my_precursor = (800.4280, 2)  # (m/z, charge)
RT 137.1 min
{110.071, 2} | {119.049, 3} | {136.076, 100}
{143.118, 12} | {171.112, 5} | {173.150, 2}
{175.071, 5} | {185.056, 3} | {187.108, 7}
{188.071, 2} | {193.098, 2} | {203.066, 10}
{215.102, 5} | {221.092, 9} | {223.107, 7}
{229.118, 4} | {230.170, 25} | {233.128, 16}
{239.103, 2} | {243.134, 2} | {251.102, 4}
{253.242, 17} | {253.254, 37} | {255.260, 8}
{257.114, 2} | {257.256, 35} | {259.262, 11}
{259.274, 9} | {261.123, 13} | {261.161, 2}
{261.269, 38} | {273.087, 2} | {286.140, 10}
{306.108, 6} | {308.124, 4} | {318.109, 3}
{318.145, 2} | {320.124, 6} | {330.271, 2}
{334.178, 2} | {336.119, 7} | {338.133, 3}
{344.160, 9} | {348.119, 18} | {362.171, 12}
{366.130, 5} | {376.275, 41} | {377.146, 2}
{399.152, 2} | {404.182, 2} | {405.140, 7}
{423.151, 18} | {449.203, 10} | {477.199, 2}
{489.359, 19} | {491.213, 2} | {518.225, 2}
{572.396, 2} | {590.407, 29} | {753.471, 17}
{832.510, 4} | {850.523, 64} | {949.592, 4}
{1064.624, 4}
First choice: DSYGIDVPYTIK(tmt) (99%)
PTMs: a TMT 6/10/11-plex tag on K12 | Formula: C71[13C]4H115N14[15N]O23 | Theoretical neutral mass: 1598.8395 Da | Mass error: +1.2 ppm | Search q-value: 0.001 | Measured neutral mass: 1598.841 Da | Order not shown by the fragments: D1-S2
Peak assignments: y1 376.275; y2 489.359; y3 590.407; y4 753.471; y5 850.523; y6 949.592; y7 1064.624; b2 203.066; b3 366.130; b4 423.151; y3-H2O 572.396; y5-H2O 832.510; b2-H2O 185.056; b3-H2O 348.119; b4-H2O 405.140; b5-H2O 518.225; a2 175.071; a3 338.133; int(GI-CO) 143.118; int(GI) 171.112; int(DV-CO) 187.108; int(YG-CO) 193.098; int(DV) 215.102; int(YG) 221.092; int(SY-CO) 223.107; int(ID) 229.118; int(PY-CO) 233.128; int(SY) 251.102; int(PY) 261.123; int(GID) 286.140; int(SYG) 308.124; int(YGI) 334.178; int(PYT-H2O) 344.160; int(PYT) 362.171; int(YGID) 449.203; immonium Y 136.076; tag ion 230.170

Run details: Sampled organism(s): Mytilus galloprovincialis. Sample details: run type: fraction series; material: hemocytes; tmt mix: 5 control and 5 Vibrio splendidus infected pools; fraction: high pH fraction 3. The proteins were cleaved with trypsin. The mass spectrometer was LTQ Orbitrap Elite.